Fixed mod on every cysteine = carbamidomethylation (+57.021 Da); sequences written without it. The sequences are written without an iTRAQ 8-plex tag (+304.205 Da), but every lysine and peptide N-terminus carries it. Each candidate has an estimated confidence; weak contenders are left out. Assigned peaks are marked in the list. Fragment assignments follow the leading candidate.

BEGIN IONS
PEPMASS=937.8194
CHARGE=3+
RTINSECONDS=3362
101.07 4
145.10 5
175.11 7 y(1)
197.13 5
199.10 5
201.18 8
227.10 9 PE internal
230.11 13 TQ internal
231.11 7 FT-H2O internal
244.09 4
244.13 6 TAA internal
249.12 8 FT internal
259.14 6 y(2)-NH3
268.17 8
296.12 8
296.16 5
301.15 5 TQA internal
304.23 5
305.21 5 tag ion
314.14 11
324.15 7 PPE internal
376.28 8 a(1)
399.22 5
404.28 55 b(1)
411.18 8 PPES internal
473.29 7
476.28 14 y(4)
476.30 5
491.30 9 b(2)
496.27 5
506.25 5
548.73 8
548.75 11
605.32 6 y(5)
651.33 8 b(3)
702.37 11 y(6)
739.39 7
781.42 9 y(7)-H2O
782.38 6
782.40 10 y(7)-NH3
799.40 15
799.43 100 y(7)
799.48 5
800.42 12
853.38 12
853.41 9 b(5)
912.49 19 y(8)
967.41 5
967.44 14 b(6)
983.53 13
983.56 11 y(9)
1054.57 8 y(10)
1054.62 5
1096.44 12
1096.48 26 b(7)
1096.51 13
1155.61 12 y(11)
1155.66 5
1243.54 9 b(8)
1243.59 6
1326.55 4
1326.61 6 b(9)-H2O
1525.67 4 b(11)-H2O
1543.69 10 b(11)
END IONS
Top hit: VSCSDNEFTQALTAAIPPESLTR - 99%
Modifications: only the fixed ones | Elemental formula: C113[13C]7H195N32[15N]O42S | Mass error: +10.7 ppm | Share of listed intensity explained: 65% | Bond coverage: 17 of 22 | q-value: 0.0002 | Taxon: Rattus norvegicus | Precursor neutral mass: 2810.436 Da | Order not shown by the fragments: S4-D5, T9-A11, S20-T22

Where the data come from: The biological material was derived from Rattus norvegicus. Recorded for this sample: strain: Sprague-Dawley; material: whole brain tissue; time: 24 h after surgery; mixed groups: cecal ligation and puncture sepsis and sham surgery. Protein cleavage by trypsin. Note that the instrument was TripleTOF 5600.